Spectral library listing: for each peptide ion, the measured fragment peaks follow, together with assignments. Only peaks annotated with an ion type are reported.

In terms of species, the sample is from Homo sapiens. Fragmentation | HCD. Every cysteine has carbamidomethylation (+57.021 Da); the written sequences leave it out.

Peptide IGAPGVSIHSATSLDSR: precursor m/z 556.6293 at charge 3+
713.87: 1.000 y14 2+
171.11: 0.768 b2
262.15: 0.746 y2
476.25: 0.496 y14 3+
836.41: 0.476 y8
973.47: 0.396 y9
777.90: 0.325 y16 2+
749.38: 0.286 y7
665.34: 0.247 y13 2+
678.35: 0.181 y6
242.15: 0.165 b3
1173.58: 0.136 y11
155.08: 0.115 int PG
487.24: 0.111 y9 2+
587.30: 0.104 y11 2+
254.15: 0.103 int PGV
705.37: 0.098 y14-H2O 2+ isotope
704.87: 0.097 y14-H2O 2+
591.33: 0.095 int PGVSIH
110.07: 0.090 H immonium
577.30: 0.083 y5
341.18: 0.080 int PGVS
1086.56: 0.070 y10
636.83: 0.068 y12 2+
656.34: 0.068 y13-H2O 2+
143.12: 0.060 a2
454.27: 0.057 int PGVSI
478.24: 0.045 y9-H2O 2+
377.18: 0.044 y3
768.89: 0.040 y16-H2O 2+
175.12: 0.039 y1
283.14: 0.031 int GAPG
490.26: 0.030 y4
338.18: 0.030 int SIH
1068.54: 0.030 y10-H2O
955.46: 0.028 y9-H2O
543.78: 0.028 y10 2+
226.12: 0.026 int GAP
Chance of being right: 99%